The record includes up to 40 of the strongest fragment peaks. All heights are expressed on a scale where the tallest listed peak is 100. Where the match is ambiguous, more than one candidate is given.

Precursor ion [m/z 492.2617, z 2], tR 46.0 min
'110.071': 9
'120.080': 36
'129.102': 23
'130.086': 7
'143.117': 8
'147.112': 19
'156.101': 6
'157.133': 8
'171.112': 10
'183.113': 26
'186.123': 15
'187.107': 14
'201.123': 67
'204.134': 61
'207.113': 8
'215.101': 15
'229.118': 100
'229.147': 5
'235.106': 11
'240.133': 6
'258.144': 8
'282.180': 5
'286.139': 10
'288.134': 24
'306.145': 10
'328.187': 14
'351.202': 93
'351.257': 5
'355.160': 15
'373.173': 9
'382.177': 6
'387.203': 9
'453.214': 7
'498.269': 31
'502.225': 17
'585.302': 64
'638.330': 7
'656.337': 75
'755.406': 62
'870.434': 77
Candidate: IDVASFFGK
Estimated probability: 99%
Modifications: none
Formula: C47H70N10O13
Monoisotopic mass: 982.5124 Da
Precursor mass error: -3.6 ppm
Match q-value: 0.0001
From protein: Activity-dependent neuroprotector homeobox protein 2 (ADNP2, Q6IQ32)
Residues: 1085-1093
Observed mass: 982.509 Da
Order not fixed by the main ion series: none
Ion assignments: {"immonium F": 120.080, "y1-H2O": 129.102, "y1-NH3": 130.086, "internal VA-CO": 143.117, "y1": 147.112, "internal VA": 171.112, "y2-H2O": 186.123, "y2-NH3": 187.107, "a2": 201.123, "y2": 204.134, "internal SF-CO": 207.113, "internal DV": 215.101, "b2": 229.118, "internal SF": 235.106, "internal VAS-H2O": 240.133, "internal VAS": 258.144, "internal DVA": 286.139, "internal ASF-H2O": 288.134, "internal ASF": 306.145, "b3": 328.187, "y3": 351.202, "internal DVAS": 373.173, "internal SFF": 382.177, "internal ASFF": 453.214, "y4": 498.269, "y5": 585.302, "y6-H2O": 638.330, "y6": 656.337, "y7": 755.406, "y8": 870.434}

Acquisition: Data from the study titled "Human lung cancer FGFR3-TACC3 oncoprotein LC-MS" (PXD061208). The sample comes from Homo sapiens. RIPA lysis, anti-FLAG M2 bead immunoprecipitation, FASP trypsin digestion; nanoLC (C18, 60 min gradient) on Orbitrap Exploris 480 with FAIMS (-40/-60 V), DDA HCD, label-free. Digestion was done with trypsin. Fragment spectra were generated by HCD and measured on Orbitrap Exploris 480.